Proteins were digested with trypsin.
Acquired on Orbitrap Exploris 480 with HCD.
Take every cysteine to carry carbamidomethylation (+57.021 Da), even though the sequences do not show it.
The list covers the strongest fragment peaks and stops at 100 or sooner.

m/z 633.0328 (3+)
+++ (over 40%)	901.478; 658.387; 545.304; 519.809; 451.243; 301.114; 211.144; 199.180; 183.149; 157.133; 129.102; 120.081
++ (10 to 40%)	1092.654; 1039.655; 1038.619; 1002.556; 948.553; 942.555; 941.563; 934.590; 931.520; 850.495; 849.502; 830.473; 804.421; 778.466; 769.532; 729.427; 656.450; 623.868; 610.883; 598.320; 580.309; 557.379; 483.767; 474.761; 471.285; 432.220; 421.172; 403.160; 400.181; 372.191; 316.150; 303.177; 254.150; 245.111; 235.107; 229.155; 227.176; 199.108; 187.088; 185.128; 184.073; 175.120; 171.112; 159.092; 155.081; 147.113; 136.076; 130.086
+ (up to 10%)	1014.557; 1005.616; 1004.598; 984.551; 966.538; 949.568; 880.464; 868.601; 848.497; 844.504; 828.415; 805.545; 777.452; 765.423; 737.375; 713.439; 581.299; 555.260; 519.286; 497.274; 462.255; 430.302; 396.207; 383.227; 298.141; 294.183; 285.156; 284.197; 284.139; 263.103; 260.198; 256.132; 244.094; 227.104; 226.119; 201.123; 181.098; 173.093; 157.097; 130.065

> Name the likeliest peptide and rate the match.
ALPTLANTIATTAILEAGR [99%]

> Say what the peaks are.
175.120 y1, 303.177 y3, 432.220 y4, 545.304 y5, 658.387 y6, 729.427 y7, 830.473 y8, 931.520 y9, 1002.556 y10, 185.128 b2, 383.227 b4, 984.551 y10-H2O, 948.553 b10-H2O, 157.133 a2

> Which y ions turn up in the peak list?
y1, y3, y4, y5, y6, y7, y8, y9 and y10.